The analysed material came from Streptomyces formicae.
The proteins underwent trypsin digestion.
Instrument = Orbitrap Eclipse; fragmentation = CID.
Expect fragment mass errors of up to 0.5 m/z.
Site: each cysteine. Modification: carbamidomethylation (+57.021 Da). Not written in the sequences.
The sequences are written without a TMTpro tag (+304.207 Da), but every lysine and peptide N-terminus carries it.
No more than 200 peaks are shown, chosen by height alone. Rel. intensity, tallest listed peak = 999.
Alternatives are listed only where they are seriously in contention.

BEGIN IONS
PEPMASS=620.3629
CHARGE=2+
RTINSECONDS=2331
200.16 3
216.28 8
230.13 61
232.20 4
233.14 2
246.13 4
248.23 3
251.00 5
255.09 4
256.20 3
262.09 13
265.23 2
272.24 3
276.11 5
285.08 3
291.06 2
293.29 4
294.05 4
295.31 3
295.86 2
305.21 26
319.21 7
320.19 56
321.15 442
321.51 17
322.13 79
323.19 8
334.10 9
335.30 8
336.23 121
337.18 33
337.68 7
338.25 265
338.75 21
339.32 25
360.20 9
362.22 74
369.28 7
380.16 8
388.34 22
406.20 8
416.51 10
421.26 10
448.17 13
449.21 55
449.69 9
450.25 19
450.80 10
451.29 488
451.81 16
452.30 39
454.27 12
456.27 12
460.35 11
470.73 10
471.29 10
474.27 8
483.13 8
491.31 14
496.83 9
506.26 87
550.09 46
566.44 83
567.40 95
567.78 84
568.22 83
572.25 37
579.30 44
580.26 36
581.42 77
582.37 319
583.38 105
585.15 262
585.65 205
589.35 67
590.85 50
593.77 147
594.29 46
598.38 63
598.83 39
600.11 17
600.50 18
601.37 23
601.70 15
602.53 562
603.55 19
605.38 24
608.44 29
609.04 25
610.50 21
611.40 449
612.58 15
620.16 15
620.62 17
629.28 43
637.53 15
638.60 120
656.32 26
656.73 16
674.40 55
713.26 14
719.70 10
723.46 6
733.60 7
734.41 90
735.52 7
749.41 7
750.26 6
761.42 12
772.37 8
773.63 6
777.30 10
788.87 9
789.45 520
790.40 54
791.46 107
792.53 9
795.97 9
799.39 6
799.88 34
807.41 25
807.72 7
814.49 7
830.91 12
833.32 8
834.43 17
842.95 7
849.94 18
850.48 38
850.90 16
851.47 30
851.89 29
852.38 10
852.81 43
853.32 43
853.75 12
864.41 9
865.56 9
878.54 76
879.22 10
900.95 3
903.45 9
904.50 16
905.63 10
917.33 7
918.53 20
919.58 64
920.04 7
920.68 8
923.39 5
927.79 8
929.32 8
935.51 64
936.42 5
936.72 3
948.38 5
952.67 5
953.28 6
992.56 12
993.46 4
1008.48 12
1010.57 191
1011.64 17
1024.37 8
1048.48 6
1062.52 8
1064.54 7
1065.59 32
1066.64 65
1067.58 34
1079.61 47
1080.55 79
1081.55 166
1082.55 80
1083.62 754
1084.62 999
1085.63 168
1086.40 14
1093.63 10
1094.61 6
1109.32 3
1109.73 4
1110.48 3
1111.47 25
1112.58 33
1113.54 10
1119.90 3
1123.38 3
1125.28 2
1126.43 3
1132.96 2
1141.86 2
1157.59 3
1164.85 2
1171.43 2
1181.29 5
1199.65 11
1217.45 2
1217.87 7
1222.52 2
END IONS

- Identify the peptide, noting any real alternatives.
  GSGPADK
ID confidence: almost certain

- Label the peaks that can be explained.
  b_6 (789.45) | y_1 (451.29) | precursor-18^2 (611.40) | y_5 (791.46) | y_4 (734.41) | b_3 (506.26) | y_2 (566.44) | y_6 (878.54) | b_1 (362.22) | b_2 (449.21) | b_5 (674.40) | b_6 isotope (790.40) | b_5-18 (656.32) | y_5 isotope (792.53) | y_4 isotope (735.52)

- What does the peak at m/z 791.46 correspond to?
  That's y_5 at m/z 791.46, in other words the last 5 residues (GPADK), charge 1+.

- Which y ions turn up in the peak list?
  y1, y2, y4, y5 and y6.

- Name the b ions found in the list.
  b1, b2, b3, b5 and b6.

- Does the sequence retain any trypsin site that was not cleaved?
  Count: 0.